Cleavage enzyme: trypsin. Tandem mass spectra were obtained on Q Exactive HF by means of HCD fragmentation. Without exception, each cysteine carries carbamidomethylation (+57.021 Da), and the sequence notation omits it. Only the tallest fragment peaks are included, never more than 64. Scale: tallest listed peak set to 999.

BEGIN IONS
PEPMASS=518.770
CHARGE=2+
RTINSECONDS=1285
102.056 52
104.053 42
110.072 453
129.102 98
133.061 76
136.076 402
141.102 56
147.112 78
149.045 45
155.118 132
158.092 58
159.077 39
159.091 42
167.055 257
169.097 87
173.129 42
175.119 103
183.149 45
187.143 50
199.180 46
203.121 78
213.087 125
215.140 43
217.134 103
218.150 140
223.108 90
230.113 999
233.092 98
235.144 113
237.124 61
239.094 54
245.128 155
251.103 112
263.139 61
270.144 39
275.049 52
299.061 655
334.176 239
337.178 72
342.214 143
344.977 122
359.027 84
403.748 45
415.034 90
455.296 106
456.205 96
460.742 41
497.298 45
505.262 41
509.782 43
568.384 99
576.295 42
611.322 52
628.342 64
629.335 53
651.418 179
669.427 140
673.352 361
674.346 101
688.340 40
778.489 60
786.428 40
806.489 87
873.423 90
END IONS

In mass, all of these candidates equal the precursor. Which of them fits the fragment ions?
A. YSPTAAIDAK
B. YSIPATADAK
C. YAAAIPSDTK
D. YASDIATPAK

Answer: B
Matched b and y ions stand at 4 for A, 8 for B, 2 for C and 2 for D.

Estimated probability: 99%
Assigned peaks: y1-H2O (129.102) | immonium Y (136.076) | y1 (147.112) | y2 (218.150) | a2 (223.108) | b2-H2O (233.092) | b2 (251.103) | y7^2 (337.178) | y5 (505.262) | y6 (576.295) | y7 (673.352) | y8 (786.428)